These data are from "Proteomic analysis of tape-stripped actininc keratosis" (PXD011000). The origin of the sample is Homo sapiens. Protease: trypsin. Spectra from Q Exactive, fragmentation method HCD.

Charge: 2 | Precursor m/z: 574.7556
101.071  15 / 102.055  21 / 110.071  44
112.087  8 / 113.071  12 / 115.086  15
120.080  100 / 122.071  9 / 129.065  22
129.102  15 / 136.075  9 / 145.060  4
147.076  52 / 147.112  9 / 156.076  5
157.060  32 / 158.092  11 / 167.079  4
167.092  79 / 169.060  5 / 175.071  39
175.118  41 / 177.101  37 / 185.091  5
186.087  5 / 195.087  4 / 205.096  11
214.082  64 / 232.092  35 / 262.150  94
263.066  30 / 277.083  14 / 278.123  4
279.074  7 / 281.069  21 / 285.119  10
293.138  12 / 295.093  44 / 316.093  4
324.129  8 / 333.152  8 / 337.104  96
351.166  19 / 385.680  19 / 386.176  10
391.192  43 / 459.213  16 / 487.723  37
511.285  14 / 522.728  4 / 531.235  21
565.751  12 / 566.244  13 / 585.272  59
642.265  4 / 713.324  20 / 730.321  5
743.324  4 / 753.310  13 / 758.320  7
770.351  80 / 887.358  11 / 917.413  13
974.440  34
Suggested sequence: SSGFGQH(+57.02)ESR (90%)
Mods: carbamidomethylation on H7 | Precursor error: -3.5 ppm | Intensity explained: 67% | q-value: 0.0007 | Order taken from the database: none
Assignments:
* 175.118 = y_1+ +R
* 262.150 = y_2+ +S
* 391.192 = y_3+ +E
* 585.272 = y_4+ +H(+57.02)
* 713.324 = y_5+ +Q
* 770.351 = y_6+ +G
* 385.680 = y_6++
* 917.413 = y_7+ +F
* 459.213 = y_7++
* 974.440 = y_8+ +G
* 487.723 = y_8++
* 531.235 = y_9++ +S
* 175.071 = b_2+ +SS
* 232.092 = b_3+ +G
* 758.320 = b_7+
* 887.358 = b_8+ +E
* 158.092 = y_1-NH3+
* 522.728 = y_9-NH3++
* 157.060 = b_2-H2O+
* 214.082 = b_3-H2O+
* 147.076 = a_2+
* 730.321 = a_7+
* 565.751 = parent-H2O++
* 566.244 = parent-NH3++
* 145.060 = int. SG
* 177.101 = int. GF-CO
* 186.087 = int. GQ
* 205.096 = int. GF
* 324.129 = int. H(+57.02)E
* 333.152 = int. FGQ
* 101.071 = Q immonium
* 102.055 = E immonium
* 110.071 = H immonium
* 112.087 = R-NH3 immonium
* 120.080 = F immonium